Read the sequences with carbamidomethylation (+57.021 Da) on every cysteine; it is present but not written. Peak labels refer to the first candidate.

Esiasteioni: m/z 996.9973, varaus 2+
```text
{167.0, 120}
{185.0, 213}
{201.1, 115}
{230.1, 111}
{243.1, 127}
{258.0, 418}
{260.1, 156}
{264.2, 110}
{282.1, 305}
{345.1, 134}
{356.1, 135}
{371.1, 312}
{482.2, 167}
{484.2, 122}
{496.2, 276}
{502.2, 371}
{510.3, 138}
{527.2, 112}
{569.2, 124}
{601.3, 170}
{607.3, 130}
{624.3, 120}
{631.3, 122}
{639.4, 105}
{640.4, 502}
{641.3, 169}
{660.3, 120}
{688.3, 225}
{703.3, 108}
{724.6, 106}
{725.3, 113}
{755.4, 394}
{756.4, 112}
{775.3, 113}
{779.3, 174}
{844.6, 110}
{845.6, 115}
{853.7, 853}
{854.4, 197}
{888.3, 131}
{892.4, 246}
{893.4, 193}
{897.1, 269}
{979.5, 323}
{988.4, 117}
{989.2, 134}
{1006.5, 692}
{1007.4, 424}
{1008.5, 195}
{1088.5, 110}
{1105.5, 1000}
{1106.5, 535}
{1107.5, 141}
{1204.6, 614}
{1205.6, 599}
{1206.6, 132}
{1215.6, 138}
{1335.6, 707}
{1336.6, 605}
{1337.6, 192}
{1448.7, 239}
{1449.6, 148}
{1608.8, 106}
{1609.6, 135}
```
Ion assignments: 1105.5 (y(10)), 853.7 (y(15)^2), 1335.6 (y(12)), 1006.5 (y(9)), 1204.6 (y(11)), 1336.6 (y(12) isotope), 1106.5 (y(10) isotope), 640.4 (y(6)), 1007.4 (y(9) isotope), 755.4 (y(7)), 282.1 (y(2)), 897.1 (y(16)^2), 892.4 (y(8)), 1448.7 (y(13)), 185.0 (y(1)), 641.3 (y(6) isotope), 482.2 (y(4)), 260.1 (a(3)), 1449.6 (y(13) isotope), 888.3 (b(8)), 569.2 (y(5)), 167.0 (y(1)-18), 201.1 (b(2)), 725.3 (y(13)^2), 756.4 (y(7) isotope), 527.2 (b(5)-18), 264.2 (y(2)-18), 1088.5 (y(10)-17), 1608.8 (y(14))
Proposed peptides: {"LSSPCIMVVNHDASSIPR[Label:13C(6)15N(4)]": "firm, 99%"}
Mods: a heavy SILAC label on R18 | Formula: C77[13C]6H139N21[15N]4O27S2 | Calculated monoisotopic mass: 1991.9796 Da | Organism: Homo sapiens | Residues whose order the peaks leave open: L1-S2, S15-I16

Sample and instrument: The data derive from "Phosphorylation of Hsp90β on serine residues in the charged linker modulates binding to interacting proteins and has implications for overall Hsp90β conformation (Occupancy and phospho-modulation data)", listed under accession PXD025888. The sample was sourced from Homo sapiens. Spectra from Orbitrap Fusion. Fragment masses are of low resolution, good to about 0.5 m/z.